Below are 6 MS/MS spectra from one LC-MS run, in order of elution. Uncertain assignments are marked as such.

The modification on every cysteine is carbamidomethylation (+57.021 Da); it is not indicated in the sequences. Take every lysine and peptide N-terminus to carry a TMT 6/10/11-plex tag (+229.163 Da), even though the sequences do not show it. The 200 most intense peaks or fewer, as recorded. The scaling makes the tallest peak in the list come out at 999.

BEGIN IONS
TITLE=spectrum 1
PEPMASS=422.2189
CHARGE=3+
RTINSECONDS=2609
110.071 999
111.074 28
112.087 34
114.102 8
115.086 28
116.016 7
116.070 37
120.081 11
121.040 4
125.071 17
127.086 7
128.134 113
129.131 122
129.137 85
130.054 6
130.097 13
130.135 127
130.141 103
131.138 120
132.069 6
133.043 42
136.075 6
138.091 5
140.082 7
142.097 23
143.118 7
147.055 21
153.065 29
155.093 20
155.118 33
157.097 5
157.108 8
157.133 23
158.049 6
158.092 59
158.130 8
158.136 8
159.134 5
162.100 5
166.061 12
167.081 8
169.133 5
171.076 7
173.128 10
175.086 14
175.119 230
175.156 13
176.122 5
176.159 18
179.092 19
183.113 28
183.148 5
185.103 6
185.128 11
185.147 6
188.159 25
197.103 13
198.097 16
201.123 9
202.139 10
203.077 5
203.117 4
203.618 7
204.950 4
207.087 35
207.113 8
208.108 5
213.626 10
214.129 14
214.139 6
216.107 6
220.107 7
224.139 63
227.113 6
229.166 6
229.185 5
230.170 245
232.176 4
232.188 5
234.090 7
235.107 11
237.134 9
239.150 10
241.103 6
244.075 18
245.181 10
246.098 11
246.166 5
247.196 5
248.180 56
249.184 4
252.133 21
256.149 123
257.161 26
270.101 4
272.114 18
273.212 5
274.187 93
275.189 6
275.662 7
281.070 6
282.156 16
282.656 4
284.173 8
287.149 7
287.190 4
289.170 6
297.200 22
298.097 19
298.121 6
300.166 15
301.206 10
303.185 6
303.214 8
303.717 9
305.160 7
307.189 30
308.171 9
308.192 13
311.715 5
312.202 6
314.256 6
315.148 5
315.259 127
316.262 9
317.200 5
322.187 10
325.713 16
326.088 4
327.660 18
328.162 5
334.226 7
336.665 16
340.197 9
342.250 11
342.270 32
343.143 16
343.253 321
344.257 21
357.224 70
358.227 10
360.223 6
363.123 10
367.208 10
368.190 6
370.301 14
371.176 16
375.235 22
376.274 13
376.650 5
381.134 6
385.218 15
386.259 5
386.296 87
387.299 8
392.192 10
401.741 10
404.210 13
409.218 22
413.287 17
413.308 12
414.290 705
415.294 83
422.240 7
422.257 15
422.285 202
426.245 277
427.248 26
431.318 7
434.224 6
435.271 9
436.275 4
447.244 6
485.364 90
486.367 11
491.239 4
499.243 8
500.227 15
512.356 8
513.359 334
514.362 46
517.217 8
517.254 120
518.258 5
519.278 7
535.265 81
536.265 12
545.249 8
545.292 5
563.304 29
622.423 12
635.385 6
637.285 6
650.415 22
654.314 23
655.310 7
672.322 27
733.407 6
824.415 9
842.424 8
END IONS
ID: IAVHCT[Phospho]VR 99%
Modifications: phosphorylation on T6; Precursor error: -1.0 ppm; Bonds covered: 6 of 7; Species: Homo sapiens; Observed mass: 1263.635 Da
Marked peaks:
H immonium 110.071
b2 414.290
b3 513.359
b1 343.253
cleaved tag 230.170
y1 175.119
reporter ion 130.135
a1 315.259
reporter ion 129.131
y4-H3PO4 517.254
reporter ion 131.138
reporter ion 128.134
reporter ion 130.141
y2 274.187
a3 485.364
a2 386.296
reporter ion 129.137
b2 13C 415.294
y3-H3PO4 357.224
y1-NH3 158.092
b3 13C 514.362
C(cam) immonium 133.043
R-NH3 immonium 112.087
H immonium 13C 111.074
y2-NH3 257.161
y5-H3PO4 654.314
b4 650.415
b1 13C 344.257
int. HC 298.097
y5-H3PO4^2+ 327.660
b4^2+ 325.713
a4 622.423
a3 13C 486.367
y3-H3PO4 13C 358.227
a1 13C 316.262
int. VH 237.134
y7-H3PO4 824.415
int. AVH 308.171
y1-H2O 157.108
a2 13C 387.299
y2 13C 275.189
b6-H3PO4^2+ 447.244
y4-H3PO4 13C 518.258
y5^2+ 376.650
y1 13C 176.122
y5-H3PO4^2+ 13C 328.162
int. HC-CO 270.101

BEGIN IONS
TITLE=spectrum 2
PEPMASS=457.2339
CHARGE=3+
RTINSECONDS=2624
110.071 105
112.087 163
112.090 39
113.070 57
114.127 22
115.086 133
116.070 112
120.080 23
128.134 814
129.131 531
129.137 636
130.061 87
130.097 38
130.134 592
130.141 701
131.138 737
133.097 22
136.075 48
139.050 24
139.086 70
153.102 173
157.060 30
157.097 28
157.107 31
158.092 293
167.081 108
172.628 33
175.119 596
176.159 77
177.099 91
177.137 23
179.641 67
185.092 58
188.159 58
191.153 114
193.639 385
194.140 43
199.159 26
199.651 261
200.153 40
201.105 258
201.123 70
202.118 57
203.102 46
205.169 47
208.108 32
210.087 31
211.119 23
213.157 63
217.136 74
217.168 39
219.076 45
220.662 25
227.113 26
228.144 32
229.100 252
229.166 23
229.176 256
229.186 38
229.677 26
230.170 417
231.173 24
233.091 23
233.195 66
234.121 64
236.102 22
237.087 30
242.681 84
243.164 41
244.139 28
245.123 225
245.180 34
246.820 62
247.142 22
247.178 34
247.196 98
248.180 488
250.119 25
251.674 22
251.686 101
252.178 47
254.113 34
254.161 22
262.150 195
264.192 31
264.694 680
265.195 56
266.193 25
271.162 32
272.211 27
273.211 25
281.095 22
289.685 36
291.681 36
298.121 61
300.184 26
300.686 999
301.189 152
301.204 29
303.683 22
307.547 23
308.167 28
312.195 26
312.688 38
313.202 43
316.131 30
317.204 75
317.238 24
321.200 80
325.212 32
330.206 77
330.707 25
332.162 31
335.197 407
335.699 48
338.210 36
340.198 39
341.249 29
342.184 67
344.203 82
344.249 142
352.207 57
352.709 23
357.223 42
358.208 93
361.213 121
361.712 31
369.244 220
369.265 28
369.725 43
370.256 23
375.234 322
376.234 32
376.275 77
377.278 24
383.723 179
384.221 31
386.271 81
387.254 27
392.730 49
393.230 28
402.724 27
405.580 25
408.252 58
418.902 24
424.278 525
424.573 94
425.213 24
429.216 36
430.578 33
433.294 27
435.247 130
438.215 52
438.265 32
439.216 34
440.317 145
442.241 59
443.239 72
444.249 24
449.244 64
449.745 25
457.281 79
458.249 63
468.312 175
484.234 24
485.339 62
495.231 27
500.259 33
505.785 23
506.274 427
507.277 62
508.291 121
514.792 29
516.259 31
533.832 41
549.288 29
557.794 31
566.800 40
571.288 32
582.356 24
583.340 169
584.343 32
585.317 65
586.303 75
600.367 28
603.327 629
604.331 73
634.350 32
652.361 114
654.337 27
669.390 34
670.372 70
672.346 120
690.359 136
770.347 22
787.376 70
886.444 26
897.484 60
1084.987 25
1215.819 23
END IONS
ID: RVDS[Phospho]PMLSR 99%
Modifications: phosphorylation on S4; Precursor error: +0.8 ppm; Bonds covered: 8 of 8; Species: Homo sapiens; Observed mass: 1368.680 Da
Marked peaks:
b3^2+ 300.686
reporter ion 128.134
reporter ion 131.138
reporter ion 130.141
reporter ion 129.137
y5 603.327
y1 175.119
reporter ion 130.134
reporter ion 129.131
y4 506.274
cleaved tag 230.170
b4-H3PO4^2+ 335.197
b1^2+ 193.639
y3 375.234
y1-NH3 158.092
int. PM-CO 201.105
int. PM 229.100
y2-NH3 245.123
y2 262.150
b5-H3PO4^2+ 383.723
b2-NH3 468.312
b3-NH3 583.340
R-NH3 immonium 112.087
b3^2+ 13C 301.189
y6-H3PO4 672.346
precursor-H3PO4^3+ 424.573
y3-NH3 358.208
b1 386.271
y5-NH3 586.303
y5 13C 604.331
int. LS 201.123
y7-H3PO4 787.376
int. PML 342.184
y5-H2O 585.317
b6-H3PO4^2+ 449.244
b2 485.339
y4 13C 507.277
b6-H3PO4 897.484
b4-H3PO4^2+ 13C 335.699
b1^2+ 13C 194.140
y3-H2O 357.223
int. PMLS 429.216
b3-H2O^2+ 291.681
b4-H3PO4 669.390
y3 13C 376.234
b3-NH3 13C 584.343
int. MLS 332.162
y1-H2O 157.107
y2-H2O 244.139
b3 600.367
y8-H3PO4 886.444
b6-H3PO4^2+ 13C 449.745
cleaved tag 13C 231.173
b3-H2O 582.356
b7-H3PO4^2+ 505.785

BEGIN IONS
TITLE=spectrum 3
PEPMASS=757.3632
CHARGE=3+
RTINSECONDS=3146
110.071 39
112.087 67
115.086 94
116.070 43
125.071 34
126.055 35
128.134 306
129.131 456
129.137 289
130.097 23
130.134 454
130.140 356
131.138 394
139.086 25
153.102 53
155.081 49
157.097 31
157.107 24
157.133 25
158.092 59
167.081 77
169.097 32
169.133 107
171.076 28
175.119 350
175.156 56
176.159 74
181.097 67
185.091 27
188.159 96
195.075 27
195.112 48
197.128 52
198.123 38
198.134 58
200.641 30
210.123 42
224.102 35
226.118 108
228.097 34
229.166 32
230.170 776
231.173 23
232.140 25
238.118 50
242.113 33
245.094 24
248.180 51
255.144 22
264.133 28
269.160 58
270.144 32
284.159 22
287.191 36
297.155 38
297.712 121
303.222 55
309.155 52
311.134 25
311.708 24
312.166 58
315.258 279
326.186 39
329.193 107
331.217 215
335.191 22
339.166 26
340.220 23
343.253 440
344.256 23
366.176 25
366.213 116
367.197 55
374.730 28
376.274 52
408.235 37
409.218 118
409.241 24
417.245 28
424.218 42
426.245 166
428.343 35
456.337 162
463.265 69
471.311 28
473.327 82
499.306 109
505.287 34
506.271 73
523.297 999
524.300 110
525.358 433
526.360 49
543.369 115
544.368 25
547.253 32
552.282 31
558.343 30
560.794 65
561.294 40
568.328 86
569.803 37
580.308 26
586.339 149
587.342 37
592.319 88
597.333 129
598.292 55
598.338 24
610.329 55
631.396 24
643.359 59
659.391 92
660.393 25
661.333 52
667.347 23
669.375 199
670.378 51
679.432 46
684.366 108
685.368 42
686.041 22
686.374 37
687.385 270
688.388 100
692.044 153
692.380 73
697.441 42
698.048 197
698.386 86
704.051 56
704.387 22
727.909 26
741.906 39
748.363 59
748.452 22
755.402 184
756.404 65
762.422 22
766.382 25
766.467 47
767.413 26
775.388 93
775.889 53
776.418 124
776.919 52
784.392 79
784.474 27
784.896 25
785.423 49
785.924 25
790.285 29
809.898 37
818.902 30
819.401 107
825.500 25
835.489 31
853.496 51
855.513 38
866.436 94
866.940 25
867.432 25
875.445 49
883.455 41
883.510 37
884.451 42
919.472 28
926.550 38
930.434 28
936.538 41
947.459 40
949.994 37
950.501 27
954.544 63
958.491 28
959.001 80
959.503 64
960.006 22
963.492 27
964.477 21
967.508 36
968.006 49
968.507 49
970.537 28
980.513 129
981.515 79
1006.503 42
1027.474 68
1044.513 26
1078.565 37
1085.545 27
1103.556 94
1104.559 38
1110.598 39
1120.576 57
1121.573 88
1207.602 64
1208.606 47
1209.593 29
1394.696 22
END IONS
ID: IISPGSST[Phospho]PSSTRS[Phospho]PPPGR 25%; else IISPGS[Phospho]STPSSTRS[Phospho]PPPGR 15%; else IISPGSST[Phospho]PS[Phospho]STRSPPPGR 10%; else IISPGSS[Phospho]TPSSTRS[Phospho]PPPGR 10%; else anything else 40%
Positional isomers that this scan does not fully resolve.
Observed mass: 2269.068 Da
Marked peaks, assuming the first:
y5 523.297
cleaved tag 230.170
reporter ion 129.131
reporter ion 130.134
b1 343.253
b3-H2O 525.358
reporter ion 131.138
reporter ion 130.140
y1 175.119
reporter ion 128.134
reporter ion 129.137
a1 315.258
y4 426.245
b2 456.337
y4-NH3 409.218
b3 543.369
y5 13C 524.300
y3 329.193
y6-H3PO4 592.319
y5-NH3 506.271
R-NH3 immonium 112.087
y11-H3PO4^2+ 560.794
b8-H3PO4 954.544
y1-NH3 158.092
y3-NH3 312.166
y11-H3PO4 1120.576
b7-H2O 853.496
b3-H2O 13C 526.360
b6-H2O 766.467
b5-H2O 679.432
b5 697.441
y11-H3PO4^2+ 13C 561.294
b13-H3PO4^2+ 741.906
y4-H2O 408.235
a2 428.343
int. SPG-H2O 224.102
int. SPG 242.113
b6 784.474
y2 232.140
b3 13C 544.368
y1-H2O 157.107
cleaved tag 13C 231.173
b1 13C 344.256

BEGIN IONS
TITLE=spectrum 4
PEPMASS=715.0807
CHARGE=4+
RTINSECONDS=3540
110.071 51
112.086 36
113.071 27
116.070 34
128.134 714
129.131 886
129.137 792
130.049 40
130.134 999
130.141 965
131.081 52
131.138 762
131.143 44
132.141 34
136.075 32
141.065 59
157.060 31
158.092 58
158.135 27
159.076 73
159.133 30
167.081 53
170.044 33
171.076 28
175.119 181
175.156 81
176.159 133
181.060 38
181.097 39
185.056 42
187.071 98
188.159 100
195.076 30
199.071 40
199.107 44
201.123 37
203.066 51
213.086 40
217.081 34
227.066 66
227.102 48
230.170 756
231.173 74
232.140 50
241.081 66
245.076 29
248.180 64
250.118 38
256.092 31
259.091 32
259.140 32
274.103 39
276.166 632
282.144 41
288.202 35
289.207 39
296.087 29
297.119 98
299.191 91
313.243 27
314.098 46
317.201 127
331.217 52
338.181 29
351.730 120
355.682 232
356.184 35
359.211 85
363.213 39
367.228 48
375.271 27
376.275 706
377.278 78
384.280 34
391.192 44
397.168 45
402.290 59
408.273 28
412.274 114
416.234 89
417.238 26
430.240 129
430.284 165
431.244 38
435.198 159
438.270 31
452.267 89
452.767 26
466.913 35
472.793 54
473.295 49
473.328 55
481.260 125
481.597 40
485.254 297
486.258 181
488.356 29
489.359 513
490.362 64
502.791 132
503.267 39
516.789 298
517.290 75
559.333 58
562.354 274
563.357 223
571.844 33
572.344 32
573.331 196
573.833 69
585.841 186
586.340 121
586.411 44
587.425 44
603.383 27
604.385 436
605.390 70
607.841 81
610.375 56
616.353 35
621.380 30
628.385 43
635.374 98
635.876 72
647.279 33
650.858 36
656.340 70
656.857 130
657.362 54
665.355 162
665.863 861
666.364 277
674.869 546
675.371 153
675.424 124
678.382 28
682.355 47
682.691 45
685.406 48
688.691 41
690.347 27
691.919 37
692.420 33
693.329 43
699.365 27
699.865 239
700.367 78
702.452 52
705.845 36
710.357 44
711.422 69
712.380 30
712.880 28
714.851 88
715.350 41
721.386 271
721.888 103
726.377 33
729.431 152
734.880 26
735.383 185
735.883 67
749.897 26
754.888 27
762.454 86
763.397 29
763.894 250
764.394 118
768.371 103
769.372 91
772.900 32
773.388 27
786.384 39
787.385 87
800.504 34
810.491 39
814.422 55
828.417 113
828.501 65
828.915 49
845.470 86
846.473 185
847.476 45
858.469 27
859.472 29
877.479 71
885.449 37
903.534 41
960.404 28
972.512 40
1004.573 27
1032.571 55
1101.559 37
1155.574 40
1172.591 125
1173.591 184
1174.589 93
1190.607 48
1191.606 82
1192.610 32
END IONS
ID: KDSNELS[Phospho]DS[Phospho]AGEEDSADLK 98%
Modifications: phosphorylation on S7 and phosphorylation on S9; Precursor error: +0.5 ppm; Bonds covered: 11 of 18; Species: Homo sapiens; Observed mass: 2856.294 Da
Marked peaks:
reporter ion 130.134
reporter ion 130.141
reporter ion 129.131
reporter ion 129.137
reporter ion 131.138
cleaved tag 230.170
reporter ion 128.134
y1 376.275
y2 489.359
y3 604.385
b5^2+ 516.789
b6^2+ 573.331
b8-H3PO4^2+ 665.355
y6-H2O^2+ 430.240
y4 675.424
b2^2+ 351.730
b4^2+ 452.267
y5 762.454
b7-H3PO4^2+ 607.841
y1 13C 377.278
b5^2+ 13C 517.290
cleaved tag 13C 231.173
y6 877.479
y3 13C 605.390
b6^2+ 13C 573.833
y2 13C 490.362
b5 1032.571
b2 702.452
b1 587.425
reporter ion 131.143
b4 903.534
int. DSA 274.103
reporter ion 13C 132.141
int. DSA-H2O 256.092
y6-H2O 859.472
a5 1004.573
b4^2+ 13C 452.767

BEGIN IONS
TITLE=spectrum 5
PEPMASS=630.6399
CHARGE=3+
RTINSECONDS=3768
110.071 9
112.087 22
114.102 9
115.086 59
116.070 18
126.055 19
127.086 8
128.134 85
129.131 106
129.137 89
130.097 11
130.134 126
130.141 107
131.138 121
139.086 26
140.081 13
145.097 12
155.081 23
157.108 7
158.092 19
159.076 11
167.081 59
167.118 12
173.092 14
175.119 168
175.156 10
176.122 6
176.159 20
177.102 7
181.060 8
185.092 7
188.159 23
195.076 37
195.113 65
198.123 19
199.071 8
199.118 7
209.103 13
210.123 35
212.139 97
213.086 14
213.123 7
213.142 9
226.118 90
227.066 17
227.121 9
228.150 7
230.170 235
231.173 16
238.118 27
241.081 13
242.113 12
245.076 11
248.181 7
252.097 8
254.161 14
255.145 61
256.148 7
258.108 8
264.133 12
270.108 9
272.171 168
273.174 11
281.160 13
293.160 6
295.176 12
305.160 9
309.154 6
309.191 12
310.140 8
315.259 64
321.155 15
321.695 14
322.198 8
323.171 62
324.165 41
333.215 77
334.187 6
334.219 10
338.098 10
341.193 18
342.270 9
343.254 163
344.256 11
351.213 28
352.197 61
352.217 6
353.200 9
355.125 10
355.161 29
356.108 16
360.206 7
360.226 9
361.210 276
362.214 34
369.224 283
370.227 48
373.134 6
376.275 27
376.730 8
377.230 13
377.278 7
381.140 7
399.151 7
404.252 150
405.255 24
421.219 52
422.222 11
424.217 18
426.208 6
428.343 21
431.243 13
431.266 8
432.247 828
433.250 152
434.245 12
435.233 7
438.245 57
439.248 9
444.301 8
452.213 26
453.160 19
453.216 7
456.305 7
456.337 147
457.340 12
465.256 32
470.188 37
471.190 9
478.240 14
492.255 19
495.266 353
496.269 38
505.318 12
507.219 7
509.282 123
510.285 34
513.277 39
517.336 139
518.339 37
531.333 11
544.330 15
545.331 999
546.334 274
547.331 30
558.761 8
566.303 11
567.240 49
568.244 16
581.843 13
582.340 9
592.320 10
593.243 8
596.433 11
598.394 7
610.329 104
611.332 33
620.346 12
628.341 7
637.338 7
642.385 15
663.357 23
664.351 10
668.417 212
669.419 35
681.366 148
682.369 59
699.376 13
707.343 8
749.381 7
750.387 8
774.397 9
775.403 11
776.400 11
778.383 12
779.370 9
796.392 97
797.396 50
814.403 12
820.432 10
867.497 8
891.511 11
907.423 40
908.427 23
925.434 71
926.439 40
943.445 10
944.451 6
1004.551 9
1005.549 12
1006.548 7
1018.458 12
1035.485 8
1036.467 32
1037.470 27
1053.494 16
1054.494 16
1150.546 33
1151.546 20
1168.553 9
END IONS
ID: MALPPQEDATAS[Phospho]PPR 95%
Modifications: phosphorylation on S12; Precursor error: +1.1 ppm; Bonds covered: 8 of 14; Species: Homo sapiens; Observed mass: 1888.898 Da
Marked peaks:
b3 545.331
b2 432.247
y3 369.224
b1 361.210
b3 13C 546.334
cleaved tag 230.170
y2 272.171
y1 175.119
b2 13C 433.250
a2 404.252
y7-H3PO4 681.366
a3 517.336
reporter ion 130.134
y5-H3PO4 509.282
reporter ion 131.138
reporter ion 130.141
reporter ion 129.131
y6-H3PO4 610.329
y8-H3PO4 796.392
int. PQ 226.118
reporter ion 129.137
reporter ion 128.134
a1 333.215
y9-H3PO4 925.434
int. PP 195.113
int. PPQ 323.171
y3-NH3 352.197
y2-NH3 255.145
y7-H3PO4 13C 682.369
y4-H3PO4 438.245
y8-H3PO4 13C 797.396
int. PPQED 567.240
y3 13C 370.227
y9-H3PO4 13C 926.439
a3 13C 518.339
int. PQED 470.188
y5-H3PO4 13C 510.285
b1 13C 362.214
y6-H3PO4 13C 611.332
y11-H3PO4 1150.546
int. PQE 355.161
y3-H2O 351.213
int. PPQE 452.213
a2 13C 405.255
int. AT-H2O 155.081
R-NH3 immonium 112.087
y11-H3PO4 13C 1151.546
y1-NH3 158.092
int. PQ-CO 198.123
int. ED-H2O 227.066
y10-H3PO4 13C 1054.494
int. PPQED 13C 568.244
cleaved tag 13C 231.173
y10-H3PO4 1053.494
b4 642.385
int. AT 173.092
y2-H2O 254.161
int. PP-CO 167.118
int. AT-CO 145.097
int. ED 245.076
y2 13C 273.174
int. QED-H2O 355.125
a1 13C 334.219
y3-NH3 13C 353.200
int. PQ 13C 227.121
y4-H3PO4 13C 439.248
int. PQED 13C 471.190
int. QE 258.108
b6 867.497
y2-NH3 13C 256.148
int. PPQE 13C 453.216
y1-H2O 157.108
y1 13C 176.122
int. QED 373.134
y3-H2O 13C 352.217

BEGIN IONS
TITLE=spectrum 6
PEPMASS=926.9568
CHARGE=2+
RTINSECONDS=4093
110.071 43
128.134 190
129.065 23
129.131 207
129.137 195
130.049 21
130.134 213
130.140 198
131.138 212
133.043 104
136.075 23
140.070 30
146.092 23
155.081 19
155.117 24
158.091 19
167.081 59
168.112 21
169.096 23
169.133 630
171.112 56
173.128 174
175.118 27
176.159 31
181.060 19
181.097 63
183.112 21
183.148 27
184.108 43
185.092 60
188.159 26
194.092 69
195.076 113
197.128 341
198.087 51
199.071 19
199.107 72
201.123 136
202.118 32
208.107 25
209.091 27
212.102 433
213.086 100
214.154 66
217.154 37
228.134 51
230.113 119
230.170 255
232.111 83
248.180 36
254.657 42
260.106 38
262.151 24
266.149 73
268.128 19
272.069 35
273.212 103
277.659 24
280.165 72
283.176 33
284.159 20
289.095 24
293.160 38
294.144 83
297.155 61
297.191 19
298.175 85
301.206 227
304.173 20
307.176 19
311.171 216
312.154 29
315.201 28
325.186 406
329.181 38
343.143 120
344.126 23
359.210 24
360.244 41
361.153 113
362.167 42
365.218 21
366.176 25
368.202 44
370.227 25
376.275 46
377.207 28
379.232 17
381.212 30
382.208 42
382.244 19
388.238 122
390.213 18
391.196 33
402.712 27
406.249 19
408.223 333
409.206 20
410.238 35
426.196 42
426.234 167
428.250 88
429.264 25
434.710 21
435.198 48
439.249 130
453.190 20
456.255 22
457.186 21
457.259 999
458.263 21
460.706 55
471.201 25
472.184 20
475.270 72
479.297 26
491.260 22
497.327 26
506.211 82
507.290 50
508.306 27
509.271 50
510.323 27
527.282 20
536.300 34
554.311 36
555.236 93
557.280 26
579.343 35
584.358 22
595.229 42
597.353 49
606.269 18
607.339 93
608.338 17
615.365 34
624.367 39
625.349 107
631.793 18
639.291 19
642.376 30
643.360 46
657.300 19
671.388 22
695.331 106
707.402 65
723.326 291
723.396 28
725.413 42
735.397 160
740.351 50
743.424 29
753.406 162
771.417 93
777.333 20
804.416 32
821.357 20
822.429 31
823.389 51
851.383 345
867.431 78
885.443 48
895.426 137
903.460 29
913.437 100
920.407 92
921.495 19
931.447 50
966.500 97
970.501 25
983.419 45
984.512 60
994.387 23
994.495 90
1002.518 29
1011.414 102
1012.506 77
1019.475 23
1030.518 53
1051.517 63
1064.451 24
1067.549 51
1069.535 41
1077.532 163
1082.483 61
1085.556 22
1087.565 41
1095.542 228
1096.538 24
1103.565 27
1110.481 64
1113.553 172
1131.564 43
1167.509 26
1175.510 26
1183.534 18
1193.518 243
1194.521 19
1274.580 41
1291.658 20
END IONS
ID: ASS[Phospho]PAQCVTPVQTVV 99%
Modifications: phosphorylation on S3; Precursor error: -0.8 ppm; Bonds covered: 9 of 14; Species: Homo sapiens; Observed mass: 1851.899 Da
Marked peaks:
b3-H3PO4 457.259
int. PVQ 325.186
b6 851.383
b5 723.326
cleaved tag 230.170
b9-H2O 1193.518
b1 301.206
int. VQT-H2O 311.171
reporter ion 130.134
reporter ion 131.138
reporter ion 129.131
reporter ion 130.140
reporter ion 129.137
reporter ion 128.134
b9-H3PO4 1113.553
int. TPVQ 426.234
b6-H3PO4 753.406
b2 388.238
int. CVT-H2O 343.143
int. CVT 361.153
b5-H3PO4 625.349
a5 695.331
C(cam) immonium 133.043
a1 273.212
b7 1011.414
b7-H3PO4 913.437
b3 555.236
y4-H2O 428.250
int. VTP 298.175
b8-H3PO4 1012.506
int. VTP-H2O 280.165
b8 1110.481
a8 1082.483
int. PAQ 297.155
y9-H2O 984.512
a6 823.389
a7 983.419
y7-H2O 725.413
a2 360.244
y6-H2O 624.367
int. VQT 329.181
y2 217.154
b4-H3PO4 554.311
y6 642.376
y9 1002.518
y7 743.424
b2-H2O 370.227
b7-NH3 994.387
int. PAQC 457.186
b3-H3PO4 13C 458.263
b9-H2O 13C 1194.521
int. PAQCVT 657.300

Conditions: Sample species: Homo sapiens. Cleaved with trypsin. The instrument in this experiment was Q Exactive.